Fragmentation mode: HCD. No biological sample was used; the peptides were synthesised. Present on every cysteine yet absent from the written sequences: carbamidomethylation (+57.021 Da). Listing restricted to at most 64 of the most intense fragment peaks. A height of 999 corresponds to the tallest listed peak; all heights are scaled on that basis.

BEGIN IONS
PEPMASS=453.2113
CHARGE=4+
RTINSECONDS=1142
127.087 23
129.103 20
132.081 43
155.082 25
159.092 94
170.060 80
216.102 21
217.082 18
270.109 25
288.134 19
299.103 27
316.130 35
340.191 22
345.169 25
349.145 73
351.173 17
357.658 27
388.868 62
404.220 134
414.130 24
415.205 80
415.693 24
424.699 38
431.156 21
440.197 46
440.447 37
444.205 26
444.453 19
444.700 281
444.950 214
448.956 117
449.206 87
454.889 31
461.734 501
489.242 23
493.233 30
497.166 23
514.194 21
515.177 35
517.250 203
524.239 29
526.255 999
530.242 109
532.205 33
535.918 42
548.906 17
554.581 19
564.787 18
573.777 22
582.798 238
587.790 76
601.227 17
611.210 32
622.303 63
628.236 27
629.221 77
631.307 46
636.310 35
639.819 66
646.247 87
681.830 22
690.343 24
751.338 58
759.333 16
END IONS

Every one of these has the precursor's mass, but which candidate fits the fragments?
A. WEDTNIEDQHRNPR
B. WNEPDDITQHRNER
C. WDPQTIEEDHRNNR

WEDTNIEDQHRNPR (A).

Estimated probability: 99%
Fragment assignments:
imm W 159.09
int DT 217.08
a2 288.13
b2 316.13
y5^2 340.19
y8^3 351.17
y9^3 388.87
y6^2 404.22
b3 431.16
parent-NH3^4 448.96
parent-NH3^4 M+1 449.21
y7^2 461.73
b4-H2O 514.19
y8-H2O^2 517.25
y8^2 526.26
b4 532.21
y9^2 582.80
b5-H2O 628.24
b5-NH3 629.22
y10-NH3^2 631.31
y10^2 639.82
b5 646.25
y11-NH3^2 681.83
y11^2 690.34
b6 759.33